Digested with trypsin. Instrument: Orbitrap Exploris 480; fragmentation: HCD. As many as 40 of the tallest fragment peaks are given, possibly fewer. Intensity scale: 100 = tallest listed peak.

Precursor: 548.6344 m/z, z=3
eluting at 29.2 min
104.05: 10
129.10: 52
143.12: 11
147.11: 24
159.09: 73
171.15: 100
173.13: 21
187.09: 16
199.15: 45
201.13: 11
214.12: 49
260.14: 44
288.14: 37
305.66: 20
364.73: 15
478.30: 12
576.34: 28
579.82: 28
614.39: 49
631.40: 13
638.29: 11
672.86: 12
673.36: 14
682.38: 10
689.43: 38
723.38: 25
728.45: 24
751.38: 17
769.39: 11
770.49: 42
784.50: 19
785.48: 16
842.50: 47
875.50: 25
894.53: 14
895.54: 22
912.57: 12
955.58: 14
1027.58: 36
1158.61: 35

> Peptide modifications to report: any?
No, none.

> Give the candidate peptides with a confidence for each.
VVTWMDQGLPKLEK 99%

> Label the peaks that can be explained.
104.05 = imm. M, 129.10 = y1-18, 147.11 = y1, 159.09 = imm. W, 171.15 = a2, 173.13 = int VT-28, 199.15 = b2, 201.13 = int VT, 260.14 = int TW-28, 288.14 = int TW, 579.82 = y10^2, 614.39 = y5, 672.86 = y11^2, 673.36 = y11^2 13C, 723.38 = y12^2, 784.50 = y7, 894.53 = y8-18, 895.54 = y8-17, 912.57 = y8, 1027.58 = y9, 1158.61 = y10